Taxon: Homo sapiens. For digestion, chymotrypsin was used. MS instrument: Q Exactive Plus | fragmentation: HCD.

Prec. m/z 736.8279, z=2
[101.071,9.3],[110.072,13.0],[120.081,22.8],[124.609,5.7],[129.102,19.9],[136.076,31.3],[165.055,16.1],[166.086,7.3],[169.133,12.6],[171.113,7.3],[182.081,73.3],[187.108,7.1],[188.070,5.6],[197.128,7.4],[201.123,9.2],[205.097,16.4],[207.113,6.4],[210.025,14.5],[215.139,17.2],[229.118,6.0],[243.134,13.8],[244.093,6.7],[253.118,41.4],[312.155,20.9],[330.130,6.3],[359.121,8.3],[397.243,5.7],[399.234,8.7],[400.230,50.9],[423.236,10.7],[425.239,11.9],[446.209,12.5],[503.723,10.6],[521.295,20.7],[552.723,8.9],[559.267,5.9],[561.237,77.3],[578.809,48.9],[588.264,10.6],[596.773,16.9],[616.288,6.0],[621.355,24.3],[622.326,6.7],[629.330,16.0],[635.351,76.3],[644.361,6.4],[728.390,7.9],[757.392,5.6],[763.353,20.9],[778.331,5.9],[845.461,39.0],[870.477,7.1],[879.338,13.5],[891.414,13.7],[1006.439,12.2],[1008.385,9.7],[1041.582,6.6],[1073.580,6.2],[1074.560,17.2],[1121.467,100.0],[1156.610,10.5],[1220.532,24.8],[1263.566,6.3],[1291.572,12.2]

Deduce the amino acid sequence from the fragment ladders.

With a charge of 2+, the precursor at m/z 736.8279 amounts to 1471.641 Da as a neutral molecule.

b ions in order from the N-terminus, measured from a proton (1.007):
b2 243.134: +242.127 = possibly E + L/I, or K + N
b3 399.234: +156.100 = R
b4 559.267: +160.033 = C(+57.02)
b5 616.288: +57.021 = G
b6 763.353: +147.065 = F
b7 891.414: +128.061 = Q
b8 1006.439: +115.025 = D
b9 1121.467: +115.028 = D
b10 1220.532: +99.065 = V
b11 1291.572: +71.040 = A
Gap between the last b ion and the whole peptide (MH+, less water): 163.07 = Y

These singly charged ions give only part of the sequence: (242.127 Da)RC[Carbamidomethyl]GFQDDVAY.

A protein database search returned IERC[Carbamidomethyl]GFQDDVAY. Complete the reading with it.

IE accounts for the 242.127 gap (calc. 242.127).
Its calculated mass is 1471.640 Da, and the precursor gives 1471.641.

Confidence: high, 99%
Peak annotations: 101.071 imm Q; 120.081 imm F; 136.076 imm Y; 171.113 VA internal; 182.081 y1; 215.139 a2; 243.134 b2; 244.093 QD internal; 253.118 y2; 330.130 DDV internal; 359.121 QDD internal; 399.234 b3; 446.209 b7++; 503.723 b8++; 552.723 b9-NH3++; 559.267 b4; 561.237 b9++; 616.288 b5; 763.353 b6; 891.414 b7; 1006.439 b8; 1121.467 b9; 1220.532 b10; 1291.572 b11
Another precursor seems to contribute: RKDPYGKPVDIW/2 at m/z 737.40, with 205.097 y1; 400.230 b3; 629.330 y5; 845.461 b7; 1041.582 b9; 1074.560 y9; 1156.610 b10